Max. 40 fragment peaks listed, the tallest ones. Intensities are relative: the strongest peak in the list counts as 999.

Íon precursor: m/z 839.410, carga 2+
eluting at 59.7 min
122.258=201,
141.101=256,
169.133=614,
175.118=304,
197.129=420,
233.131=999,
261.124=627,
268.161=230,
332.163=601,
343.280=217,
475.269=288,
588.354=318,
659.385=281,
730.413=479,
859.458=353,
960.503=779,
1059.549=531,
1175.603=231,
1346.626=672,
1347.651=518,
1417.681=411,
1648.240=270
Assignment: M(ox)LAGDDVTEAALTQAR (0.99)
Mods: oxidation on M1; Elemental formula: C68H116N20O27S; Matched intensity: 61%; Protein: DNA repair protein RecN (recN, A0A0H2ZQS2); Order not shown by the fragments: M1-L2, G4-V7, T13-A15
Ion assignments: y1+ +R at 175.118; y4+ +TQA at 475.269; y5+ +L at 588.354; y6+ +A at 659.385; y7+ +A at 730.413; y8+ +E at 859.458; y9+ +T at 960.503; y14+ at 1417.681; b2+ +M(ox)L at 261.124; b3+ +A at 332.163; b2-CH4SO+ at 197.129; a2+ at 233.131

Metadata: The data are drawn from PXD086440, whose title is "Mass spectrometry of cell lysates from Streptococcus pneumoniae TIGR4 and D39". Species listed for the study: Streptococcus pneumoniae TIGR4 and Streptococcus pneumoniae D39. Conditions of this sample: strain: TIGR4; genotype: wild type; material: cell lysate; extract: size-exclusion fractions 4-5, >10 kDa, SDS-PAGE band. The proteins had been digested by trypsin. Which instrument? Q Exactive HF.